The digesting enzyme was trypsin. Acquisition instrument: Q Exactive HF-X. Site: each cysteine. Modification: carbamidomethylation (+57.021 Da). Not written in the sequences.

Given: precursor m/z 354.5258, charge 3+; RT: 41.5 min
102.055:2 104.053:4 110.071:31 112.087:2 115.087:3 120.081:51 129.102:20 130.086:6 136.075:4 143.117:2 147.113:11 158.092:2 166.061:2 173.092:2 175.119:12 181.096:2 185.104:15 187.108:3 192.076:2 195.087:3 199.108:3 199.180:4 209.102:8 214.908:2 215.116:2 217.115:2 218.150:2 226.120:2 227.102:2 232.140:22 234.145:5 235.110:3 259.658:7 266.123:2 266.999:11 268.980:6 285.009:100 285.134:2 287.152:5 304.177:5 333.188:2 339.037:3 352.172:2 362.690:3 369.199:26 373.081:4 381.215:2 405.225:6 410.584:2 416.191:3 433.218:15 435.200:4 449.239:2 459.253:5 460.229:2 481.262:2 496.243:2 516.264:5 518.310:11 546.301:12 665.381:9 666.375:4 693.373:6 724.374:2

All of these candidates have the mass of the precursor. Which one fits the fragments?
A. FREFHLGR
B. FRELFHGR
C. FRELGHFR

B, sequence FRELFHGR.

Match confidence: almost certain, 99%
Interpreted peaks:
mz,ion
175.119,y1
232.140,y2
369.199,y3
185.104,y3++
516.264,y4
304.177,b2
433.218,b3
217.115,b3++
546.301,b4
693.373,b5
158.092,y1-NH3
215.116,y2-NH3
352.172,y3-NH3
449.239,y7-NH3++
287.152,b2-NH3
416.191,b3-NH3
405.225,a3
518.310,a4
665.381,a5
195.087,int HG
285.134,int FH
102.055,imm. E
110.071,imm. H
112.087,imm. R-NH3
120.081,imm. F